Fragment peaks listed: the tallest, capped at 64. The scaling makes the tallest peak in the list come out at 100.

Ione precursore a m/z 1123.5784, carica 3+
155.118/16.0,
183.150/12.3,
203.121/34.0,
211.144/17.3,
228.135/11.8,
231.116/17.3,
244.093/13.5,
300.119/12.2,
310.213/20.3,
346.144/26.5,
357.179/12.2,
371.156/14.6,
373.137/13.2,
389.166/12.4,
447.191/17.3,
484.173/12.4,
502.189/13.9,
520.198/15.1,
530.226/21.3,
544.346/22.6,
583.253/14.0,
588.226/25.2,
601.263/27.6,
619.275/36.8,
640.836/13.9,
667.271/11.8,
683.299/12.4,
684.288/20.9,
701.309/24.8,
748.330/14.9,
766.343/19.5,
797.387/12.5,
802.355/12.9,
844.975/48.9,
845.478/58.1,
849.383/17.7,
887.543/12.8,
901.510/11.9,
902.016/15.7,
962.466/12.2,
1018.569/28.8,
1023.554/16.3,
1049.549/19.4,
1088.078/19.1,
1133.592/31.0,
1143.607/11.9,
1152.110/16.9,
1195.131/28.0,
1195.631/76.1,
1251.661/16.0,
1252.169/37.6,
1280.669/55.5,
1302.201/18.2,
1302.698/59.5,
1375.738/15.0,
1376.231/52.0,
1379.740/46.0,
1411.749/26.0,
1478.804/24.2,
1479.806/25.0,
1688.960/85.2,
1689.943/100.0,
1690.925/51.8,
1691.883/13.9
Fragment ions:
- y5+, 544.346
- y8+ +NTK, 887.543
- y9+ +M, 1018.569
- y10+ +D, 1133.592
- y11+ +F, 1280.669
- y11++, 640.836
- y12+ +V, 1379.740
- y13+ +V, 1478.804
- y15+ +PI, 1688.960
- y15++, 844.975
- y16++ +L, 901.510
- y21++, 1195.131
- y22++ +L, 1251.661
- y23++ +T, 1302.201
- y24++ +F, 1375.738
- b2+ +VM, 231.116
- b3+ +D, 346.144
- b4+ +T, 447.191
- b6+ +TA, 619.275
- b7+ +F, 766.343
- b5-H2O+, 530.226
- b6-H2O+, 601.263
- b7-H2O+, 748.330
- b8-H2O+, 849.383
- b9-H2O+, 962.466
- a2+, 203.121
- internal LP-CO, 183.150
- internal LP, 211.144
- internal NL, 228.135
- internal EN, 244.093
- internal PIV, 310.213
- internal NEL, 357.179
- internal ENE, 373.137
- internal DTTA, 389.166
- y15++ isotope, 845.478
- y16++ isotope, 902.016
- y21++ isotope, 1195.631
- y22++ isotope, 1252.169
- y13+ isotope, 1479.806
Best candidate: VMDTTAFTLSQENELPIVVFDMNTKGNLLK
Match confidence: 0.99
Competing matches: nothing close
Molecular formula: C149H242N36O48S2 | Intensity explained: 63% | Backbone bonds with an ion: 16 of 29 | From protein: Uridylate kinase (pyrH, F0RC26) | Location: 193-222 | Species: Cellulophaga lytica | Precursor neutral mass: 3367.713 Da | Residues whose order the peaks leave open: V1-M2, T5-A6, S10-E14, P16-I17, N23-K25, G26-K30

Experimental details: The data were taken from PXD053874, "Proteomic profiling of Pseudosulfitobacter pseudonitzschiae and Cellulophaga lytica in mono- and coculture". The study's record names Cellulophaga lytica and Pseudosulfitobacter pseudonitzschiae. Experimental condition: material: cells from agar colonies; medium: RMAR agar (1.2% agar). The digest was prepared with trypsin. Instrument = Orbitrap Exploris 480; fragmentation = HCD.